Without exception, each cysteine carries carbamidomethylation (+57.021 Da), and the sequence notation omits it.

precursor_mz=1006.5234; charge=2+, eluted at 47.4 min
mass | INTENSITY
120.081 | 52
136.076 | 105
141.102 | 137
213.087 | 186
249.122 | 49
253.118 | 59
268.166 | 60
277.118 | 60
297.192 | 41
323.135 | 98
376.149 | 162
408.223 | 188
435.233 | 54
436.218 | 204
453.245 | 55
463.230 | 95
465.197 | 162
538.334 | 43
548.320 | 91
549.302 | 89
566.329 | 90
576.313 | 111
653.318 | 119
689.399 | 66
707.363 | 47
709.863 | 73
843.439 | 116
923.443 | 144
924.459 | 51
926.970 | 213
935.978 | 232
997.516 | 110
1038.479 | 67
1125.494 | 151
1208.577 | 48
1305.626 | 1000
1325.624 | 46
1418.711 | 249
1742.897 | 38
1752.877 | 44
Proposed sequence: [Acetyl]-VQGPGILPGLDSESASSSIR
Confidence in the match: 0.90
Alternative assignments: -
Elemental formula: C85H142N24O32; Calculated monoisotopic mass: 2011.0222 Da; Mass error: +5.0 ppm; Intensity explained: 59%; Protein: Proton-activated chloride channel (PACC1, Q9H813); Residues: 37-56; Organism: Homo sapiens; Observed mass: 2011.032 Da; Stretches of unproven order: P4-I6, G9-L10, S12-E13, S14-A15, S16-R20
Labelled peaks: 549.302 -> y5+, 707.363 -> y7+, 923.443 -> y9+, 1038.479 -> y10+, 1208.577 -> y12+, 1305.626 -> y13+, 653.318 -> y13++, 1418.711 -> y14+, 709.863 -> y14++, 843.439 -> y17++, 1742.897 -> y18+, 935.978 -> y19++, 926.970 -> y19-H2O++, 253.118 -> b2-NH3+, 463.230 -> b5-H2O+, 576.313 -> b6-H2O+, 689.399 -> b7-H2O+, 997.516 -> precursor-H2O++, 268.166 -> int(PGI)

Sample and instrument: The sample was obtained from Homo sapiens. Digestion protease: trypsin. Dissociation method: HCD.